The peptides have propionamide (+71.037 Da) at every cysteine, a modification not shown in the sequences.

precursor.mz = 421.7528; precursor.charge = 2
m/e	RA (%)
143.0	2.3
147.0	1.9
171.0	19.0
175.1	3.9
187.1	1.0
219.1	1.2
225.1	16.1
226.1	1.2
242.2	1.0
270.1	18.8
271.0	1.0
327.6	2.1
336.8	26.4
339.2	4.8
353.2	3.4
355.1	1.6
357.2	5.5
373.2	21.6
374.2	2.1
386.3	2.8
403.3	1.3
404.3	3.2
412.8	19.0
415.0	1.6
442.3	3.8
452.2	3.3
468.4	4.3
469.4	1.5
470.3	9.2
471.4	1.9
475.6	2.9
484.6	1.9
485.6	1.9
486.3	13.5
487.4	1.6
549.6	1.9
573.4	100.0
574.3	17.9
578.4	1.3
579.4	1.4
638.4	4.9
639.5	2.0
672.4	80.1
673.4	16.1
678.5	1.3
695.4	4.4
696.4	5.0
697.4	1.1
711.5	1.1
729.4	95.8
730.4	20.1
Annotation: 143.0 -> a2 | 171.0 -> b2 | 270.1 -> b3 | 336.8 -> y6²⁺ | 339.2 -> b4-H2O | 357.2 -> b4 | 373.2 -> y3 | 374.2 -> y3+i | 412.8 -> precursor-H2O²⁺ | 442.3 -> a5 | 452.2 -> b5-H2O | 468.4 -> y4-H2O | 469.4 -> y4-H2O+i | 470.3 -> b5 | 471.4 -> b5+i | 486.3 -> y4 | 487.4 -> y4+i | 573.4 -> y5 | 574.3 -> y5+i | 672.4 -> y6 | 673.4 -> y6+i | 696.4 -> b7 | 697.4 -> b7+i | 729.4 -> y7 | 730.4 -> y7+i
Sequences that fit: {"IGVSLPEK": "99%"}
Elemental formula: C38H67N9O12 | Mass error: +0.2 ppm | Share of listed intensity explained: 88% | Backbone bonds with an ion: 6 of 7 | Precursor neutral mass: 841.491 Da | Order taken from the database: P6-E7

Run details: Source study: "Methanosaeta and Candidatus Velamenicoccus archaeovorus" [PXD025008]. Recorded for this sample: run type: fraction series; organism: Methanosaeta and Candidatus Velamenicoccus archaeovorus (enrichment culture); material: cells; medium: methanogenic medium with limonene as carbon source; fraction: gel slice 10. The peptides result from digestion with trypsin. MS2 spectra: CID, acquired on LTQ Orbitrap Velos. Fragment tolerance: 0.5 m/z.